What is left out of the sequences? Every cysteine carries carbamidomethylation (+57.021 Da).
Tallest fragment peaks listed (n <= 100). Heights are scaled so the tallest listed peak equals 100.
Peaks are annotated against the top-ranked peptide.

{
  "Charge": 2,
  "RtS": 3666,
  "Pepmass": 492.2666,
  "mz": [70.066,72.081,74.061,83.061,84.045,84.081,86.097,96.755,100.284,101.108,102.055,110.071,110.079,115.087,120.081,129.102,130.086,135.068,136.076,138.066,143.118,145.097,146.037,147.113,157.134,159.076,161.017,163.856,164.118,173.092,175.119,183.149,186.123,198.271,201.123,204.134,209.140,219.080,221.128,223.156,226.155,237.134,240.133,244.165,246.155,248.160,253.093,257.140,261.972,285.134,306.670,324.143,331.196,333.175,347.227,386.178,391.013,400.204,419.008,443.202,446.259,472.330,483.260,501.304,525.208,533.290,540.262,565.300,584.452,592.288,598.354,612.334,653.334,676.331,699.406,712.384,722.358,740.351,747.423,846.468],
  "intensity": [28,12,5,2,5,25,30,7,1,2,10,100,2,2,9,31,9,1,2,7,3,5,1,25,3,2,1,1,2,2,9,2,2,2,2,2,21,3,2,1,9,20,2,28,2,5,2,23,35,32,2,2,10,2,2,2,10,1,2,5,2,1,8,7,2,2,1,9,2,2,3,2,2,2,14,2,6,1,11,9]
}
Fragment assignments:
  70.066 imm(P)
  74.061 imm(T)
  84.081 imm(K-NH3)
  86.097 imm(L/I)
  101.108 imm(K)
  110.071 imm(H)
  120.081 imm(F)
  129.102 y1-H2O
  130.086 y1-NH3
  147.113 y1
  159.076 TG internal
  201.123 IS internal
  226.155 y2-H2O
  244.165 y2
  257.140 a2
  285.134 b2
  331.196 y3
  386.178 b3
  443.202 b4
  483.260 parent-H2O++
  540.262 b5
  598.354 y6
  653.334 b6
  699.406 y7
  722.358 b7-H2O
  846.468 y8
Call: HFTGPISPK [0.90]
Calculated mass: 982.5236 Da
Mass error: -5.0 ppm
Cleavages seen: 8 of 8
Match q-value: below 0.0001
Source protein: Ropporin-1-like protein (TRIADDRAFT_60293, B3S7U1)
Measured neutral mass: 982.519 Da
Further peaks fit a co-eluting peptide: HVLTSLGEK (2+, m/z 492.28): b2 237.134, y3 333.175, y4 446.259, y5 533.290, y7 747.423

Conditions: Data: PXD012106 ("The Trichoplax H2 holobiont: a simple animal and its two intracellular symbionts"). Derived from Trichoplax sp. H2. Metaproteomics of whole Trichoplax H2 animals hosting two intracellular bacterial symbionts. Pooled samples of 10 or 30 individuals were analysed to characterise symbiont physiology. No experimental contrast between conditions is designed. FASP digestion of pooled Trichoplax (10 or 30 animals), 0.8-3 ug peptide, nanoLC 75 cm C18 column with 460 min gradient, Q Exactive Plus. Proteins were cut into peptides with trypsin. Ions fragmented via HCD.